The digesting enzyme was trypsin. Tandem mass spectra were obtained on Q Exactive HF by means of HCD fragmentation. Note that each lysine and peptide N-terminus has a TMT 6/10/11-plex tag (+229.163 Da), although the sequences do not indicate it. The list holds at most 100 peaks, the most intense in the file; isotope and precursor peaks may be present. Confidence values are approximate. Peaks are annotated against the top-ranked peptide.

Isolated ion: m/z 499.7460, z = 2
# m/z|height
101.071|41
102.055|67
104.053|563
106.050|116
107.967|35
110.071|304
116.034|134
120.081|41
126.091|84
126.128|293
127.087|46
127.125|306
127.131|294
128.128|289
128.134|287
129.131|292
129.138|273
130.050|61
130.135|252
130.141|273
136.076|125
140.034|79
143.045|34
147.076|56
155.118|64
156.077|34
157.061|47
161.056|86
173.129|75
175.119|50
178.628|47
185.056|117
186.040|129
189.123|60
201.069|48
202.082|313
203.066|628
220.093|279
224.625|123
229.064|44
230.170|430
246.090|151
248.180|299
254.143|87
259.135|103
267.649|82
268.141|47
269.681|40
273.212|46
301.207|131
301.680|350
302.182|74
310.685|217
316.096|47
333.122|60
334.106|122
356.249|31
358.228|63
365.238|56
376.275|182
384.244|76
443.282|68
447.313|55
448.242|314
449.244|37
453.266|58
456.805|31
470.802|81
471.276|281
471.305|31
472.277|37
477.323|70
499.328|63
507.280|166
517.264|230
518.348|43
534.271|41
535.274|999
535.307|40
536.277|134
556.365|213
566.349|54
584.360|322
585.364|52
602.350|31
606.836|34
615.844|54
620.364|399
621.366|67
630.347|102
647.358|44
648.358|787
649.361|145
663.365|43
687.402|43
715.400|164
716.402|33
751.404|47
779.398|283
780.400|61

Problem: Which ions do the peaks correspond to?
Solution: y1 106.050, y2 220.093, b1 301.207, b2 448.242, b3 535.274, b4 648.358, b5 779.398, y2-H2O 202.082, y2-NH3 203.066, y3-H2O 333.122, y3-NH3 334.106, b2-CH4SO 384.244, b3-CH4SO 471.276, b3-H2O 517.264, b4-CH4SO 584.360, b4-H2O 630.347, b5-CH4SO 715.400, a1 273.212, a3 507.280, a4 620.364, a5 751.404, int MN 246.090, immonium M 104.053, tag ion 230.170, reporter 126.128, reporter 127.125, reporter 127.131, reporter 128.128, reporter 128.134, reporter 129.131, reporter 129.138, reporter 130.135, reporter 130.141, b2 M+1 449.244, b3-CH4SO M+1 472.277, b3 M+1 536.277, b4-CH4SO M+1 585.364, a4 M+1 621.366, b4 M+1 649.361, b5-CH4SO M+1 716.402, b5 M+1 780.400

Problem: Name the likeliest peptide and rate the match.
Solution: AM(ox)SIMNS (confidence 99%)

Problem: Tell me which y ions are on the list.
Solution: y1 and y2.

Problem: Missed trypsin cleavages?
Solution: Count: 0.